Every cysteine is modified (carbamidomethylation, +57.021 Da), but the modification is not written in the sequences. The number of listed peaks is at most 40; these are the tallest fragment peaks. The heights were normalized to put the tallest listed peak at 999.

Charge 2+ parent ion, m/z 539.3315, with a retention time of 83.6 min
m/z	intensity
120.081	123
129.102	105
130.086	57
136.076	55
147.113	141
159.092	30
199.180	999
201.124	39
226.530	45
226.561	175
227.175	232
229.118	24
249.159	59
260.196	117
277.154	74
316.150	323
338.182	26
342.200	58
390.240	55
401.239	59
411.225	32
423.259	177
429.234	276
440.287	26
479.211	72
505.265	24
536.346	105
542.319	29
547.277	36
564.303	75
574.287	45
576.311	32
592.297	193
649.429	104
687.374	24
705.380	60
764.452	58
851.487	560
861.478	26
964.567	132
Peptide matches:
1. LLSDILYIK 50%
2. LISDILYIK 50%
The I/L forms fit the peaks equally well.
Measured neutral mass: 1076.648 Da
Interpreted peaks for the first candidate: 199.180 = a(2)+, 851.487 = y(7)+, 316.150 = internal LSD, 429.234 = b(4)+, 227.175 = b(2)+, 423.259 = y(3)+, 147.113 = y(1)+, 964.567 = y(8)+, 260.196 = y(2)+, 536.346 = y(4)+, 129.102 = y(1)-H2O+, 649.429 = y(5)+, 277.154 = internal LY, 249.159 = internal LY-CO, 401.239 = a(4)+, 342.200 = internal DIL, 764.452 = y(6)+, 130.086 = y(1)-NH3+, 390.240 = internal ILY, 136.076 = imm Y, 201.124 = internal LS, 411.225 = b(4)-H2O+, 542.319 = b(5)+, 505.265 = internal DILY, 229.118 = internal DI

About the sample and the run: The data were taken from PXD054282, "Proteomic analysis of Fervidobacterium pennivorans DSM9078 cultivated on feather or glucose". Sampled organism(s): Fervidobacterium pennivorans DSM 9078. Recorded for this sample: strain: DSM 9078; genome: CP003260. enzyme=trypsin. Data were collected on Orbitrap Exploris 480.